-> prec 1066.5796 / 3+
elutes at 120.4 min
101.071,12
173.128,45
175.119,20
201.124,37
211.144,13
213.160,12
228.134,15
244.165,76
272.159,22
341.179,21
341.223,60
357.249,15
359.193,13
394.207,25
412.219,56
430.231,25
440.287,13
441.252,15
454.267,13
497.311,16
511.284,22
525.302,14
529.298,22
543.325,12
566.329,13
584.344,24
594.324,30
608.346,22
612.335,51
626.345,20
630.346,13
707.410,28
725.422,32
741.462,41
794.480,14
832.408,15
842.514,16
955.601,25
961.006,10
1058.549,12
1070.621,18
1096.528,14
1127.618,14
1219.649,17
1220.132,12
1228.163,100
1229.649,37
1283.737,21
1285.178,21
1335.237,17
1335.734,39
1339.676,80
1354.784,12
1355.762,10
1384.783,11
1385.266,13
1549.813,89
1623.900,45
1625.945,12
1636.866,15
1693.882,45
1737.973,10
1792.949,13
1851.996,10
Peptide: SIASAVTIPIMVYNNPATANVDLTPELVKR (confident, 99%)
PTMs: none; Chemical formula: C142H237N37O44S; Matched intensity: 52%; Bonds covered: 17 of 29; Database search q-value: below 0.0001; Measured neutral mass: 3196.717 Da; Residues whose order the peaks leave open: S1-I2, P9-Y13, P16-T18, N20-V21, P25-K29
Annotated peaks:
* 173.128 = a2+
* 175.119 = y1+
* 201.124 = b2+
* 211.144 = int(IP)
* 244.165 = a3+
* 272.159 = b3+
* 341.179 = b4-H2O+
* 359.193 = b4+
* 412.219 = b5-H2O+
* 430.231 = b5+
* 441.252 = int(PIMV)
* 511.284 = b6-H2O+
* 529.298 = b6+
* 612.335 = b7-H2O+
* 630.346 = b7+
* 725.422 = b8-H2O+
* 741.462 = y6+
* 842.514 = y7+
* 955.601 = y8+
* 1070.621 = y9+
* 1219.649 = y22-NH3++
* 1228.163 = y22++
* 1283.737 = y11+
* 1335.237 = y24++
* 1335.734 = y24++ iso1
* 1354.784 = y12+
* 1623.900 = y15+
* 1737.973 = y16+
* 1851.996 = y17+
Probably co-isolated: IVQVGSPLPDGGVQGWWIPK [z=2] - b2+ 213.160, y3+ 357.249, b4+ 440.287, b5+ 497.311, b6+ 584.344, b8+ 794.480, y12+ 1339.676, y14+ 1549.813, y16+ 1693.882, y17+ 1792.949

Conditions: The sample was digested using trypsin. Mass spectrometer Orbitrap Exploris 480, fragmentation HCD.